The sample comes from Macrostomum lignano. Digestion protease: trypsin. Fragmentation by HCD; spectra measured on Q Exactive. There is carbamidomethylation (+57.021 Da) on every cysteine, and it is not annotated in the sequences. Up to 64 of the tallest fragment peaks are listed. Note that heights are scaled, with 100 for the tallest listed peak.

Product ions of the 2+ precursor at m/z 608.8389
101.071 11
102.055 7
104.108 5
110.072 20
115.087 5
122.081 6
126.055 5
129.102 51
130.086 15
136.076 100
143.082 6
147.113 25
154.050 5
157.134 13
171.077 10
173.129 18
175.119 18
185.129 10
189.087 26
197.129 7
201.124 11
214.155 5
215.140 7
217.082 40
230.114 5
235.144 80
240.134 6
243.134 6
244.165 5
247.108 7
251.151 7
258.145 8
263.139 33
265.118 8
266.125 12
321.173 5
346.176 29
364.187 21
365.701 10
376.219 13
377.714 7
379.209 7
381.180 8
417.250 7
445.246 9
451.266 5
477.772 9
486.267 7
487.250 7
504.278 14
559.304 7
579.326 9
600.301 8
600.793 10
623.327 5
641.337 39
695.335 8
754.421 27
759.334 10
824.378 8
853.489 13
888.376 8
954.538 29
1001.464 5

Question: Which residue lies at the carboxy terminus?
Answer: Lysine, K.

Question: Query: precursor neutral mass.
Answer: Applying (m/z − 1.00728) × 2 yields 1215.663 Da.

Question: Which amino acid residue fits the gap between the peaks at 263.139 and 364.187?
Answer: The residue matching the gap of 101.048 is threonine (T), residue mass 101.048.

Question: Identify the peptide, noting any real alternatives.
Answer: VYTVIHQTQK
How sure: firm

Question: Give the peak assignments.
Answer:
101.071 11 imm(Q)
102.055 7 unassigned
104.108 5 unassigned
110.072 20 imm(H)
115.087 5 unassigned
122.081 6 unassigned
126.055 5 unassigned
129.102 51 y1-H2O
130.086 15 y1-NH3
136.076 100 imm(Y)
143.082 6 unassigned
147.113 25 y1
154.050 5 unassigned
157.134 13 unassigned
171.077 10 unassigned
173.129 18 internal TV-CO
175.119 18 unassigned
185.129 10 unassigned
189.087 26 unassigned
197.129 7 unassigned
201.124 11 internal TV
214.155 5 unassigned
215.140 7 unassigned
217.082 40 unassigned
230.114 5 internal QT
235.144 80 a2
240.134 6 unassigned
243.134 6 unassigned
244.165 5 unassigned
247.108 7 internal YT-H2O
251.151 7 internal IH
258.145 8 y2-NH3
263.139 33 b2
265.118 8 internal YT
266.125 12 internal HQ
321.173 5 y5^2+
346.176 29 b3-H2O
364.187 21 b3
365.701 10 unassigned
376.219 13 y3
377.714 7 y6^2+
379.209 7 internal IHQ
381.180 8 unassigned
417.250 7 unassigned
445.246 9 b4-H2O
451.266 5 internal TVIH
477.772 9 y8^2+
486.267 7 y4-H2O
487.250 7 y4-NH3
504.278 14 y4
559.304 7 y9^2+
579.326 9 unassigned
600.301 8 unassigned
600.793 10 unassigned
623.327 5 y5-H2O
641.337 39 y5
695.335 8 unassigned
754.421 27 y6
759.334 10 unassigned
824.378 8 unassigned
853.489 13 y7
888.376 8 unassigned
954.538 29 y8
1001.464 5 unassigned

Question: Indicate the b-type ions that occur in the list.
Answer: b2 and b3.

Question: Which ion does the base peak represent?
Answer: It is imm(Y) at m/z 136.076: the immonium ion of tyrosine.